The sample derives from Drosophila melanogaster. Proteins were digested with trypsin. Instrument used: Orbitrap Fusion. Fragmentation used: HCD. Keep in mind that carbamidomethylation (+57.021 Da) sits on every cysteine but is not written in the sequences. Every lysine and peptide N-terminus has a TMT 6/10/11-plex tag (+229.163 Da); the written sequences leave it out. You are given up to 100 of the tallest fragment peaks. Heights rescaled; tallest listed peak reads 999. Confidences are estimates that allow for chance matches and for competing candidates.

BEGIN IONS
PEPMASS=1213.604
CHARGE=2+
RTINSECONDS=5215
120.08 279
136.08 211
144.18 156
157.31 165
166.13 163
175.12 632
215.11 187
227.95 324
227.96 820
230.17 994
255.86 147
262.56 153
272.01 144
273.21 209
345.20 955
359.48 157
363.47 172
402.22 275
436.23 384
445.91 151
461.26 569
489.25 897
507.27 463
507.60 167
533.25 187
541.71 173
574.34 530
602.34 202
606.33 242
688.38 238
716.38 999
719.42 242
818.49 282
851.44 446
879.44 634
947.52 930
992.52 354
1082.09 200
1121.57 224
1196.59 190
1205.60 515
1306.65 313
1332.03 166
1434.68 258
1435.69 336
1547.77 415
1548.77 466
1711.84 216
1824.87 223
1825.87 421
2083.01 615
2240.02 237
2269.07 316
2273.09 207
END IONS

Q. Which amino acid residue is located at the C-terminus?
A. R = arginine.

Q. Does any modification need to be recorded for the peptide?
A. The answer is no.

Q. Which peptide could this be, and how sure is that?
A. DGSLNYIEENDEVLVAGFGR (very strong)

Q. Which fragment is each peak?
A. imm. F at 120.08 | imm. Y at 136.08 | y1 at 175.12 | y2-NH3 at 215.11 | cleaved tag at 230.17 | b1 at 345.20 | b2 at 402.22 | y4 at 436.23 | a3 at 461.26 | b3 at 489.25 | y5 at 507.27 | a4 at 574.34 | b4 at 602.34 | y6 at 606.33 | a5 at 688.38 | b5 at 716.38 | y7 at 719.42 | y8 at 818.49 | a6 at 851.44 | b6 at 879.44 | y9 at 947.52 | b7 at 992.52 | b8 at 1121.57 | y13 at 1434.68 | y13 isotope at 1435.69 | y14 at 1547.77 | y14 isotope at 1548.77 | y16 at 1824.87 | y16 isotope at 1825.87

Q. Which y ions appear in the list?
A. y1, y4, y5, y6, y7, y8, y9, y13, y14 and y16.